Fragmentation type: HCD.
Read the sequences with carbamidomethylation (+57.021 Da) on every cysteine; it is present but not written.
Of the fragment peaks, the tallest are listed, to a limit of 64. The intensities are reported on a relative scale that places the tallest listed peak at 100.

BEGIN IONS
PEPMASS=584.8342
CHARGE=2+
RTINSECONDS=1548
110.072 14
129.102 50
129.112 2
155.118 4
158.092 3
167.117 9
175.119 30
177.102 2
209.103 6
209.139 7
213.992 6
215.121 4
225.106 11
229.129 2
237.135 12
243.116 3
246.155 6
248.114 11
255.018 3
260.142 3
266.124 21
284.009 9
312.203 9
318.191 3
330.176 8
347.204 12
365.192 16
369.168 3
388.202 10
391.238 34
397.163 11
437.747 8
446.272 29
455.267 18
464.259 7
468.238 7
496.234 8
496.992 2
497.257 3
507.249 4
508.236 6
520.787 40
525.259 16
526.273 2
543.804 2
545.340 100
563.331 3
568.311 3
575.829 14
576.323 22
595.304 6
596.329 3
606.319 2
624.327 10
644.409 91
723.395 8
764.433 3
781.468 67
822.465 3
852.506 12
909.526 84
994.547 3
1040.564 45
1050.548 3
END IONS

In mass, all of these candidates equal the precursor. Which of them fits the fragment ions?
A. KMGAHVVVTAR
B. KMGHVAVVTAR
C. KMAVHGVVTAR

Candidate A: KMGAHVVVTAR. b and y ions matched: 20 for A, 15 for B and 14 for C.

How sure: 0.99
Fragment assignments:
175.119 y(1)
246.155 y(2)
347.204 y(3)
446.272 y(4)
545.340 y(5)
644.409 y(6)
781.468 y(7)
391.238 y(7)^2
852.506 y(8)
909.526 y(9)
455.267 y(9)^2
1040.564 y(10)
520.787 y(10)^2
260.142 b(2)
388.202 b(4)
525.259 b(5)
624.327 b(6)
723.395 b(7)
822.465 b(8)
994.547 b(10)
158.092 y(1)-NH3
229.129 y(2)-NH3
330.176 y(3)-NH3
764.433 y(7)-NH3
243.116 b(2)-NH3
507.249 b(5)-H2O
508.236 b(5)-NH3
606.319 b(6)-H2O
596.329 a(6)
575.829 prec-H2O^2
576.323 prec-NH3^2
209.103 internal AH
209.139 internal HV-CO
237.135 internal HV
266.124 internal GAH
365.192 internal GAHV
397.163 internal MGAH
110.072 immonium H
129.112 immonium R